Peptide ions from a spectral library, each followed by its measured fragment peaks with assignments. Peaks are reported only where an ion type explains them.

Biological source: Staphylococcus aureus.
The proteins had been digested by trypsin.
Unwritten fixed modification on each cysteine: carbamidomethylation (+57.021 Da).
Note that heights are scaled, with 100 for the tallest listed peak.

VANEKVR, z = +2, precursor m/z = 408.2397
72.08	100	imm. V
84.08	17	imm. K-NH3
87.06	6	imm. N
143.12	42	a2
171.11	23	b2
175.12	16	y1
186.09	5	internal AN
314.68	11	y5-NH3²⁺
323.19	23	y5²⁺
349.70	4	y6-H2O²⁺
350.19	4	y6-NH3²⁺
358.71	43	y6²⁺
399.24	4	prec-H2O²⁺
402.29	16	y3
531.33	9	y4
628.34	4	y5-NH3
645.37	23	y5
716.41	7	y6
Probability: 0.98

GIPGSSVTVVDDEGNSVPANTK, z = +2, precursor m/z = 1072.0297
155.08	3	internal PG
242.11	11	internal PGS
248.16	4	y2
283.14	4	internal PAN
329.15	5	internal PGSS
362.20	6	y3
428.22	6	internal PGSSV
512.28	5	y5-H2O
513.27	4	y5-NH3
529.26	4	internal PGSSVT
530.29	100	y5
629.36	4	y6
830.44	3	y8
887.46	5	y9
977.98	3	y20-H2O²⁺
978.47	6	y20-NH3²⁺
986.98	30	y20²⁺
1016.49	6	y10
1131.53	9	y11
1246.55	19	y12
1328.60	3	y13-NH3
1345.63	29	y13
1444.69	14	y14
1527.71	4	y15-H2O
1545.74	29	y15
1644.81	5	y16
Probability: 0.99

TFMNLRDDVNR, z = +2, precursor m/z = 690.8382
112.09	11	imm. R-NH3
120.08	17	imm. F
158.09	13	y1-NH3
175.12	83	y1
221.13	67	a2
249.12	42	b2
272.13	14	y2-NH3
388.23	100	y3
503.26	42	y4
618.28	13	y5
681.84	24	prec-H2O²⁺
682.32	31	prec-NH3²⁺
757.36	15	y6-NH3
878.42	29	b7
984.48	22	y8-NH3
993.45	77	b8
1092.51	14	b9
1115.53	32	y9-NH3
1206.55	23	b10
Probability: 0.99

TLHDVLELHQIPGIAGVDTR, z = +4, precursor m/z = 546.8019
155.08	11	internal PG
175.12	11	y1
187.14	12	a2
215.14	4	b2
242.15	4	internal QI
245.63	6	y4²⁺
253.09	6	internal HD
259.14	5	y2-NH3
268.17	7	internal IPG
276.17	100	y2
309.66	7	y6²⁺
352.20	14	b3
374.17	3	y3-NH3
379.21	6	internal LHQ
391.19	47	y3
396.23	3	internal QIPG
467.23	7	b4
490.26	19	y4
529.79	11	b9²⁺
538.30	13	a5
566.29	8	b5
593.82	62	b10²⁺
618.32	63	y6
650.36	50	b11²⁺
679.38	5	b6
698.88	3	b12²⁺
718.89	4	b13-NH3²⁺
727.40	38	b13²⁺
783.94	4	b14²⁺
808.42	9	b7
888.50	4	b17-H2O²⁺
921.51	12	b8
1058.57	7	b9
1186.62	7	b10
1299.71	13	b11
Probability: 0.99

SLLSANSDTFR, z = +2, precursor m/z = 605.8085
86.10	100	imm. L/I
87.06	10	imm. N
120.08	17	imm. F
173.13	68	a2
175.12	21	y1
201.12	71	b2
625.30	13	y5
739.34	25	y6
810.37	39	y7
897.41	76	y8
1010.49	33	y9
Probability: 0.99